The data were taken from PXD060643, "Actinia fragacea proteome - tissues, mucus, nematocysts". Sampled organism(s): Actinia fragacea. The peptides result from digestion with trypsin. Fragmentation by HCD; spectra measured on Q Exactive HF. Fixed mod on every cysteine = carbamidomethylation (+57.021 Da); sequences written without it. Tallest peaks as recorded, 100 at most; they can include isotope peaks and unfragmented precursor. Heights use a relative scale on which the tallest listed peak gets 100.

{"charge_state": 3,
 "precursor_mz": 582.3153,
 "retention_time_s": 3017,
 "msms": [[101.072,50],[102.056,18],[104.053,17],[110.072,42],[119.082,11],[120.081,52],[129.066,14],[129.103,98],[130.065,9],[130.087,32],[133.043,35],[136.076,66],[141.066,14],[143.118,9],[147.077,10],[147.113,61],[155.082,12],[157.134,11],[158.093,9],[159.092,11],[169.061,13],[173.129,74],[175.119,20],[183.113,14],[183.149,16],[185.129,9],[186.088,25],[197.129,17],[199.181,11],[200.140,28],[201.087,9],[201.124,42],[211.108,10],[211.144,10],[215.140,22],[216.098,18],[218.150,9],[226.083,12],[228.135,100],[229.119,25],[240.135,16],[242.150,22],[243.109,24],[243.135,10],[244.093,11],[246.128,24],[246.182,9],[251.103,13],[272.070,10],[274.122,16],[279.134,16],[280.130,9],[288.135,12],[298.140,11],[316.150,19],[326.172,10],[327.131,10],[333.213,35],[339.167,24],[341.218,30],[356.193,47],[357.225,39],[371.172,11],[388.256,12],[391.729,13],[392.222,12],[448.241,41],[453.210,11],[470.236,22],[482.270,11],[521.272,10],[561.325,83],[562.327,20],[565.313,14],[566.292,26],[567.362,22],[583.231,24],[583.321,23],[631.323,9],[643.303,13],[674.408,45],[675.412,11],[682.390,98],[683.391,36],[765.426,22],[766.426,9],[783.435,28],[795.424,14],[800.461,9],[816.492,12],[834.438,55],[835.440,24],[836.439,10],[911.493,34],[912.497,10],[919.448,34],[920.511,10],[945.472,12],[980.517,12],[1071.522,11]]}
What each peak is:
147.113  y1
246.182  y2
333.213  y3
448.241  y4
561.325  y5
674.408  y6
834.438  y7
201.124  b2
357.225  b3
567.362  b5
682.390  b6
783.435  b7
392.222  b7 2+
911.493  b8
1071.522  b9
129.103  y1-H2O
130.087  y1-NH3
945.472  y8-NH3
183.113  b2-H2O
765.426  b7-H2O
173.129  a2
298.140  int. IDS-H2O
316.150  int. IDS
326.172  int. PLD
482.270  int. RPLD
101.072  imm Q
133.043  imm C(cam)
562.327  y5 isotope
675.412  y6 isotope
683.391  b6 isotope
766.426  b7-H2O isotope
835.440  y7 isotope
836.439  y7 2nd isotope
912.497  b8 isotope
Match: SIRPLDTQCIIDSVK
Conf.: 99%
Mods: only the fixed ones
Neutral mass: 1743.924 Da